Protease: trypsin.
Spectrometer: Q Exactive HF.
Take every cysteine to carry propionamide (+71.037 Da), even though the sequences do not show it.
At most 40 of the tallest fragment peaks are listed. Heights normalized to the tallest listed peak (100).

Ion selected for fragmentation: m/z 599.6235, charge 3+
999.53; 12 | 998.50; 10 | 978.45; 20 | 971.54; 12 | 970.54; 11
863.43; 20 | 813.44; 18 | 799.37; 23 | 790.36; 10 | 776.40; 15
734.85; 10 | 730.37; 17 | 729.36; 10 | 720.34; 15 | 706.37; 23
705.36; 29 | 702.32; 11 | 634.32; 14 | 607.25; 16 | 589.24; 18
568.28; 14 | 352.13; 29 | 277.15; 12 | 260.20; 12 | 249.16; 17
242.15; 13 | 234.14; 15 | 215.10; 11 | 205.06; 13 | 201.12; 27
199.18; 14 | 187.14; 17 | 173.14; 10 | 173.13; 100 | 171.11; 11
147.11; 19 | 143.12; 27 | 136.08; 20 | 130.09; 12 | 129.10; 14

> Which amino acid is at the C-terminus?
It is lysine (K).

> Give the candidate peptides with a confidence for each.
M(+15.99)GFPASIVDSAAENMIK
Reliability: firm

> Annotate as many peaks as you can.
ion	m/z
y1	147.11
y2	260.20
y5	634.32
y6	705.36
y7	776.40
y8	863.43
y9	978.45
b2	205.06
b3	352.13
b6	607.25
b7	720.34
y1-H2O	129.10
y1-NH3	130.09
b6-H2O	589.24
b7-H2O	702.32

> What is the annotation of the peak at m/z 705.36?
Peak at m/z 705.36, assigned y6: the last 6 residues (AENMIK), charge 1+.

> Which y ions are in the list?
y1, y2, y5, y6, y7, y8 and y9.

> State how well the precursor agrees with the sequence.
Theoretical m/z = 599.6234, thus error = +0.1 ppm.